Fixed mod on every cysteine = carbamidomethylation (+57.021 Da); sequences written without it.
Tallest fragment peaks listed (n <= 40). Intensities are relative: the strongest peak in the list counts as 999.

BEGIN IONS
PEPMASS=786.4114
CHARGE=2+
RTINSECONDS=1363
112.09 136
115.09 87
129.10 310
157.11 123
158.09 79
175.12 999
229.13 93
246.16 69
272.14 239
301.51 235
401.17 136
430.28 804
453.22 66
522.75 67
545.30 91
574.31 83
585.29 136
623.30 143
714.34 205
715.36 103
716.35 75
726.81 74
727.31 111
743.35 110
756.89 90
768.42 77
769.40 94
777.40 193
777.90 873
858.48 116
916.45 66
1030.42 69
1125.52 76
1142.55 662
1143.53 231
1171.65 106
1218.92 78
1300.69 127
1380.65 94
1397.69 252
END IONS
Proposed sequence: RDEAIEQGKDAIAR
Certainty: 0.99
Molecular formula: C64H110N22O24; Calculated mass: 1570.8063 Da; Intensity explained: 72%; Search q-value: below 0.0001; From protein: RelA/SpoT family protein (OGH68_06210, A0ABY6I529); Species: Streptomyces peucetius; Order not fixed by the main ion series: R1-D2, A4-I5, Q7-K9, A11-I12
Interpreted peaks: {"175.12": "y1 +R", "246.16": "y2 +A", "430.28": "y4 +AI", "545.30": "y5 +D", "858.48": "y8 +QGK", "1171.65": "y11 +AIE", "1300.69": "y12 +E", "272.14": "b2 +RD", "401.17": "b3 +E", "585.29": "b5 +AI", "714.34": "b6 +E", "1142.55": "b10", "1397.69": "b13 +AIA", "157.11": "y1-H2O", "158.09": "y1-NH3", "229.13": "y2-NH3", "1125.52": "b10-NH3", "1380.65": "b13-NH3", "777.40": "precursor-H2O++", "777.90": "precursor-NH3++", "112.09": "immonium R-NH3"}

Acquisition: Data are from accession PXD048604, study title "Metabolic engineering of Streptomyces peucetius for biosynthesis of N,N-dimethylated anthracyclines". Derived from Streptomyces peucetius subsp. caesius. Digestion of the proteins employed trypsin. The instrument was Q Exactive HF, and the fragmentation method was HCD.